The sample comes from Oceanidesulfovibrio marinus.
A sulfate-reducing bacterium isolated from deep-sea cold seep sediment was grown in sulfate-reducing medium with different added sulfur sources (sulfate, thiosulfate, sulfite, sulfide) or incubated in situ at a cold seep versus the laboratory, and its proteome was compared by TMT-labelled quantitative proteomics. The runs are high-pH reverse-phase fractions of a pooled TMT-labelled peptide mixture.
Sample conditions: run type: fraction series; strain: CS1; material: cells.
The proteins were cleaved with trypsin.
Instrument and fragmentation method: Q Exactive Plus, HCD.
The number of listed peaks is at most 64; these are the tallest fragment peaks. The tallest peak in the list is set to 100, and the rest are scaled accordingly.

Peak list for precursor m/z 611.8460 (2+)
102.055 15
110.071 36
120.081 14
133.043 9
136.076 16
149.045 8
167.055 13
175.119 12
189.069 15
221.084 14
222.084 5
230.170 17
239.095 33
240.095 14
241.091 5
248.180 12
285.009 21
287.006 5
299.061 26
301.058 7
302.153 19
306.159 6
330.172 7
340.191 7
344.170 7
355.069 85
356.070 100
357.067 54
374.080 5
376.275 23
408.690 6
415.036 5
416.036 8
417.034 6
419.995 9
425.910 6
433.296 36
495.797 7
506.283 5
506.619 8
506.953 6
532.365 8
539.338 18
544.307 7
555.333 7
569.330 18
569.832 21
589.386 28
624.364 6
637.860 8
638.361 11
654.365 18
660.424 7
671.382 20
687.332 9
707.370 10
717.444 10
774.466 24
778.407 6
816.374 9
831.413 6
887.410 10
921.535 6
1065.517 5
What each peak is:
433.296	y(2)
589.386	y(4)
774.466	y(7)
376.275	y(1)
302.153	b(3)
230.170	tag ion
189.069	b(2)
120.081	Imm-F
717.444	y(6)
532.365	y(3)
660.424	y(5)
921.535	y(8)
Top candidate: MGLFGGAGVGK[TMT6plex], 99%
PTMs: a TMT 6/10/11-plex tag on K11
Elemental formula: C52[13C]4H92N13[15N]O14S
Theoretical neutral mass: 1221.6743 Da
Explained intensity: 21%
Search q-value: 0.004
Order not shown by the fragments: M1-G2